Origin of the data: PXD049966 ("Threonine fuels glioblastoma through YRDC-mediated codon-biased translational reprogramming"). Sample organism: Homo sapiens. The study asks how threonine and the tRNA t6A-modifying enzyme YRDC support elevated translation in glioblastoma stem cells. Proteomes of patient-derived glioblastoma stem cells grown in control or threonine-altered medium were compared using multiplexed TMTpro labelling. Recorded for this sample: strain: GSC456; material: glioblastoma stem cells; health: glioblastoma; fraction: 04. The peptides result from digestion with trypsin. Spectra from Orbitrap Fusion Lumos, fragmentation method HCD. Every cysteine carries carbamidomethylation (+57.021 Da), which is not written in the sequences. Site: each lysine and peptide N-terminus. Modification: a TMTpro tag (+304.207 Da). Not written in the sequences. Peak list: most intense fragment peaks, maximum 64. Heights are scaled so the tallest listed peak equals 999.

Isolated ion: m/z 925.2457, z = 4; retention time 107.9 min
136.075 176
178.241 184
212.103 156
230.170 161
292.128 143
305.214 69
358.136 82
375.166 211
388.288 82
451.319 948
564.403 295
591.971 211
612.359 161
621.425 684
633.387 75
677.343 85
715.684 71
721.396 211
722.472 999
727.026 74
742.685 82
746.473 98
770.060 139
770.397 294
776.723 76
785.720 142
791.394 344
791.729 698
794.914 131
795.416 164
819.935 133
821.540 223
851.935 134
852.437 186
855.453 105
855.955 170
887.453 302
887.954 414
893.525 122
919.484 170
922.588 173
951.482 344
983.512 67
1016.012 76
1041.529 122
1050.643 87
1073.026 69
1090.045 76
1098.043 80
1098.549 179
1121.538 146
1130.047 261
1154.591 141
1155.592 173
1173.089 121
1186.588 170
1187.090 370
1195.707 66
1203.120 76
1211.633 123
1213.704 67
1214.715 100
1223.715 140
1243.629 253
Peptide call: LKEEDM(ox)AM(ox)NAQQDNILYQTVTGLK
How sure: very strong
Modifications: oxidation on M6 and oxidation on M8
Calculated monoisotopic mass: 3696.9524 Da
Error: +0.3 ppm
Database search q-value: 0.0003
What each peak is: imm. Y 136.075, int. YQ 292.128, whole tag 305.214, int. QDN 358.136, y1 451.319, y2 564.403, b5^2 612.359, y3 621.425, b7^2 721.396, y4 722.472, b8^2 794.914, b8^2+i 795.416, y5 821.540, b9^2 851.935, b9^2+i 852.437, b10^2 887.453, b10^2+i 887.954, y6 922.588, b11^2 951.482, y7 1050.643, b13^2 1073.026, b14-NH3^2 1121.538, b14^2 1130.047, b15^2 1186.588, b15^2+i 1187.090, y8-H2O 1195.707, y8 1213.704, y8+i 1214.715, b5 1223.715